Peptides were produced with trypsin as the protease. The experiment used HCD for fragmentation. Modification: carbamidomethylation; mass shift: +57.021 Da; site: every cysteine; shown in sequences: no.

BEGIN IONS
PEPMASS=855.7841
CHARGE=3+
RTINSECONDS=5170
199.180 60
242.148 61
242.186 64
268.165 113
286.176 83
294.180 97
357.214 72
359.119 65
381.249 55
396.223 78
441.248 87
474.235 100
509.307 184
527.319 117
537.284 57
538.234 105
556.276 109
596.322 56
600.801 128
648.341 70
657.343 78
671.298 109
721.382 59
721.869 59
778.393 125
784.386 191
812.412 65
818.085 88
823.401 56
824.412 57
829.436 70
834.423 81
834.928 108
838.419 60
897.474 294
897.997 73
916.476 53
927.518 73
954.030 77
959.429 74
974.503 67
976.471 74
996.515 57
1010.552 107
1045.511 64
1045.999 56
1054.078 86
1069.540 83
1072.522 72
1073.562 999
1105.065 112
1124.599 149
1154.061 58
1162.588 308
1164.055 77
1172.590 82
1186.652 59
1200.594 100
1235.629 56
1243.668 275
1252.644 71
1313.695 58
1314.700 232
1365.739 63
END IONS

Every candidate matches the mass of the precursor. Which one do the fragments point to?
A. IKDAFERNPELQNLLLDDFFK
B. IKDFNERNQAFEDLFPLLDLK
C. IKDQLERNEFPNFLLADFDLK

(A)
Count the b and y ions that match: 23 for A, 5 for B and 4 for C.

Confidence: confident
Fragment matches:
mz,ion
242.15,LQ internal
242.19,b2
294.18,y2
357.21,b3
441.25,y3
556.28,y4
600.80,b10 2+
648.34,b11-H2O 2+
657.34,b11 2+
671.30,y5
721.38,b12 2+
778.39,b13 2+
784.39,y6
818.09,y20 3+
834.93,b14 2+
897.47,y7
974.50,b8
996.52,b17-H2O 2+
1010.55,y8
1069.54,y17 2+
1105.07,y18 2+
1124.60,y9
1154.06,y19-NH3 2+
1162.59,y19 2+
1200.59,b10
1235.63,y10-NH3
1252.64,y10
1313.70,b11
1365.74,y11